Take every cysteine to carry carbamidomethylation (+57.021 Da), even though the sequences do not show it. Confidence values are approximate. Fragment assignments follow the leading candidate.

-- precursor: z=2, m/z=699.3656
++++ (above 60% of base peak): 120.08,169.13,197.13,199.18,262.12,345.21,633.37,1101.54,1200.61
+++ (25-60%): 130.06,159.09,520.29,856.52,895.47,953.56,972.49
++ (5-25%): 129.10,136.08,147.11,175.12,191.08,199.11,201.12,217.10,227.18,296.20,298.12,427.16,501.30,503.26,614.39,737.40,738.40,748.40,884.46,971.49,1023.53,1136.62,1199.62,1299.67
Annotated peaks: y1 +R 175.12; y4 +PTF 520.29; y5 +I 633.37; y6 +D 748.40; y7 +F 895.47; y8 +Q 1023.53; y9 +I 1136.62; b2 +FN 262.12; b4 +IQ 503.26; immonium F 120.08
First choice: FNIQFDIPTFR
Estimated probability: 0.99
Modifications: none | Elemental formula: C67H96N16O17 | Monoisotopic mass: 1396.7139 Da | Matched intensity: 29% | Taxon: Solanum lycopersicum | Neutral mass: 1396.717 Da | Specificity: one end was not made by the enzyme

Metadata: Taxon: Solanum lycopersicum. Recorded for this sample: strain: Micro-Tom; material: stamens from 10 mm floral buds. Protein cleavage by trypsin. Analysis was carried out on Q Exactive.